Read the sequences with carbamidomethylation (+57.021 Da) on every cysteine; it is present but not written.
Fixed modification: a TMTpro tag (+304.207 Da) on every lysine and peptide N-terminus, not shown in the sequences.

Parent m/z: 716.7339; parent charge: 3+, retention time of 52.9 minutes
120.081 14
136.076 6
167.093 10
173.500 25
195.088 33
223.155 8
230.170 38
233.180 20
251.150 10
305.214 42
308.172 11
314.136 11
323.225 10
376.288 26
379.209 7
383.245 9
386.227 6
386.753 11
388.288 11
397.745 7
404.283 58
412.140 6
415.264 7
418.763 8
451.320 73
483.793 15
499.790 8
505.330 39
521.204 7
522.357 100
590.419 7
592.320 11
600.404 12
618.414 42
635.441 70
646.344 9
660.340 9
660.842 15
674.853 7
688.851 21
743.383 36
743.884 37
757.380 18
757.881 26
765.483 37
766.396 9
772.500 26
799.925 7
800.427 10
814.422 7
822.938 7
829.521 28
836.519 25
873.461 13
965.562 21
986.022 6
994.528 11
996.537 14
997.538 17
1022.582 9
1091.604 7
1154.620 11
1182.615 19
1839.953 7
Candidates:
- VTIFAEGCHGHLAK, very high, 99%
Modified residues: only the fixed ones
Molecular formula: C84[13C]14H156N22[15N]4O25S
Calculated monoisotopic mass: 2147.1807 Da
Error: -0.4 ppm
Share of listed intensity explained: 69%
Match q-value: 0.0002
Measured neutral mass: 2147.180 Da
Order taken from the database: none
Fragment ions: imm(F) at 120.08, int. HG-28 at 167.09, int. HG at 195.09, int. HL-28 at 223.16, int. HL at 251.15, tag ion at 305.21, int. GHL at 308.17, a1 at 376.29, int. GHLA at 379.21, y4^2+ at 386.75, b1 at 404.28, int. GCHG at 412.14, y5^2+ at 415.26, y1 at 451.32, y6^2+ at 483.79, b2 at 505.33, y2 at 522.36, a3 at 590.42, y8^2+ at 592.32, b3-18 at 600.40, b3 at 618.41, y3 at 635.44, b9^2+ at 660.34, b10^2+ at 688.85, b11^2+ at 757.38, b11^2+ iso1 at 757.88, b4 at 765.48, y4 at 772.50, y5 at 829.52, b5 at 836.52, b6 at 965.56, b7 at 1022.58, a8 at 1154.62, b8 at 1182.62

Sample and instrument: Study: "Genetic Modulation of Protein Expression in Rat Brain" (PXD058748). The origin of the sample is Rattus norvegicus. Recorded for this sample: material: whole brain. Proteins were subjected to digestion with trypsin. Instrument and fragmentation method: Orbitrap Fusion, HCD.